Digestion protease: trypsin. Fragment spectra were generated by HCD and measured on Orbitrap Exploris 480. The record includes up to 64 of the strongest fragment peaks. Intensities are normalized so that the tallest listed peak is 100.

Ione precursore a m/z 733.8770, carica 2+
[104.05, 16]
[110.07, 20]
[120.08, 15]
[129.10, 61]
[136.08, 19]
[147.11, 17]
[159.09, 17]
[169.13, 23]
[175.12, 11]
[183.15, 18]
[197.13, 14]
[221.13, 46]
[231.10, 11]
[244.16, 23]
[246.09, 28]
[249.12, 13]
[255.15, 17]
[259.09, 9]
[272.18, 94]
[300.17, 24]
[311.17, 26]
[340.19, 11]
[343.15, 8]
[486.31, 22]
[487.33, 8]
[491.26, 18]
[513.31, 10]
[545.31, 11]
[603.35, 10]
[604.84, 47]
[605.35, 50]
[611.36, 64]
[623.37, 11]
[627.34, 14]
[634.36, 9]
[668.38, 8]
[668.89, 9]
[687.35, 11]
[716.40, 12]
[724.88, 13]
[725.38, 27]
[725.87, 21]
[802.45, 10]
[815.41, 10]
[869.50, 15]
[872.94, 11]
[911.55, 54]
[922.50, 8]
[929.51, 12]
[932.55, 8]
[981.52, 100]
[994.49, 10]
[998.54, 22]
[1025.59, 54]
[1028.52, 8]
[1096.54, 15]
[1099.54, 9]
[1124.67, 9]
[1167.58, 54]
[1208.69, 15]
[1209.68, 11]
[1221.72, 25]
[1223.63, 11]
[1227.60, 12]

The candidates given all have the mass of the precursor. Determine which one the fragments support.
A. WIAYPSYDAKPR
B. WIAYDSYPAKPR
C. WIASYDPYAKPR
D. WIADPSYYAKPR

Answer: D
Matched b and y ions stand at 5 for A, 5 for B, 6 for C and 8 for D.

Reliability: very strong, 99%
Annotated peaks:
immonium Y	136.08
immonium W	159.09
y1	175.12
y2-NH3	255.15
y2	272.18
b2	300.17
y8^2+	491.26
y5	634.36
y8	981.52
y9	1096.54
y10	1167.58
Probable co-eluting peptide: MNPVNPLRPGFPK (2+), giving y1 147.11, y2 244.16, b2 246.09, y5 545.31, y8 911.55, y9 1025.59, y11 1221.72, b11 1223.63